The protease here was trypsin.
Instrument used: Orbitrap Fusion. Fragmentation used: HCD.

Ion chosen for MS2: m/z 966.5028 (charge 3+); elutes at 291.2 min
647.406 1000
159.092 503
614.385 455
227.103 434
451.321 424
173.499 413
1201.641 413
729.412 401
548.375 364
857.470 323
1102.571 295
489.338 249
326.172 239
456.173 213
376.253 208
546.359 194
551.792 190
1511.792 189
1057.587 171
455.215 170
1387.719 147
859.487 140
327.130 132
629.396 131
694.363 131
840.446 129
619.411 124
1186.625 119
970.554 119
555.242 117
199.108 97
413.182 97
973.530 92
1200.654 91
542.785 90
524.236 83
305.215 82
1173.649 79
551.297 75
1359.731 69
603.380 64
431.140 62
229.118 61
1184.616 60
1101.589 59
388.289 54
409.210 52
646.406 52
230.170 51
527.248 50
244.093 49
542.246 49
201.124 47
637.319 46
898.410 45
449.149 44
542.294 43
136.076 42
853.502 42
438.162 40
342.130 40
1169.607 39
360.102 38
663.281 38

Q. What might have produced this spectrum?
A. (tmtpro)-ALGTPNNEVWPEVESLQDYK(tmtpro) (confidence 90%)

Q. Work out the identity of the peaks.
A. [(647.406, "b4"), (159.092, "imm(W)"), (614.385, "y2"), (227.103, "internal PE"), (451.321, "y1"), (729.412, "y3"), (857.470, "y4"), (489.338, "b2"), (326.172, "internal PEV"), (376.253, "b1"), (546.359, "b3"), (1511.792, "y10"), (1057.587, "y6"), (455.215, "internal PEVE"), (629.396, "b4-18"), (840.446, "y4-17"), (619.411, "a4"), (1186.625, "y7"), (970.554, "y5"), (199.108, "internal TP"), (413.182, "internal WPE"), (1200.654, "b9"), (305.215, "tag ion"), (229.118, "internal EV"), (1101.589, "b8"), (244.093, "internal NE"), (542.246, "internal PEVES"), (201.124, "internal SL"), (136.076, "imm(Y)"), (1169.607, "y7-17")]